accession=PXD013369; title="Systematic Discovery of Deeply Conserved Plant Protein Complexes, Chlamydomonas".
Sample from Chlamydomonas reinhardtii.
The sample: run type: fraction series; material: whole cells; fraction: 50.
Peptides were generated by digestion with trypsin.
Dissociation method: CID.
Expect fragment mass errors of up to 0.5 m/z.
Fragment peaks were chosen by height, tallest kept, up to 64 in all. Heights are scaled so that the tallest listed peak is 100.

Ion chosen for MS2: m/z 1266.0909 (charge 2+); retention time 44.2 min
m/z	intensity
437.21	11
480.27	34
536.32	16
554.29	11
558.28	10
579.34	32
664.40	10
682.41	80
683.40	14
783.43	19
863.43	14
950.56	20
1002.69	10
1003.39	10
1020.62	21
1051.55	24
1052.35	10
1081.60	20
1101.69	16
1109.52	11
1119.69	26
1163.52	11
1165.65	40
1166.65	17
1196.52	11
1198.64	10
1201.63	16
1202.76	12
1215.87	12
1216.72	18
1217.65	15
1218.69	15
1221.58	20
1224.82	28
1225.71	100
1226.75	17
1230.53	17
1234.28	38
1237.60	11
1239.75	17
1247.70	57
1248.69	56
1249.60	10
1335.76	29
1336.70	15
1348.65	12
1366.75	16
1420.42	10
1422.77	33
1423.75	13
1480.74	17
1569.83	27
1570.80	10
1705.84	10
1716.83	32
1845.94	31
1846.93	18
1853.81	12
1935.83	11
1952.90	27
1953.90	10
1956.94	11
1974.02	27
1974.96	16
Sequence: TSQQIQEM(ox)M(ox)SGLNTSNAVVAFDK
Conf.: 99%
Could also be: none
Modifications: oxidation on M8 and oxidation on M9; Formula: C104H171N29O40S2; Theoretical neutral mass: 2530.1680 Da; Observed mass: 2530.167 Da
Annotation:
480.27: y4
558.28: b5
579.34: y5
863.43: y8
950.56: y9
1051.55: y10
1052.35: y10 M+1
1081.60: a9
1109.52: b9
1165.65: y11
1166.65: y11 M+1
1196.52: b10
1215.87: y22++
1335.76: y13
1336.70: y13 M+1
1348.65: b12-H2O
1366.75: b12
1422.77: y14
1423.75: y14 M+1
1480.74: b13
1569.83: y15
1570.80: y15 M+1
1716.83: y16
1845.94: y17
1846.93: y17 M+1
1853.81: b17
1935.83: b18-NH3
1952.90: b18
1953.90: b18 M+1
1956.94: y18-NH3
1974.02: y18
1974.96: y18 M+1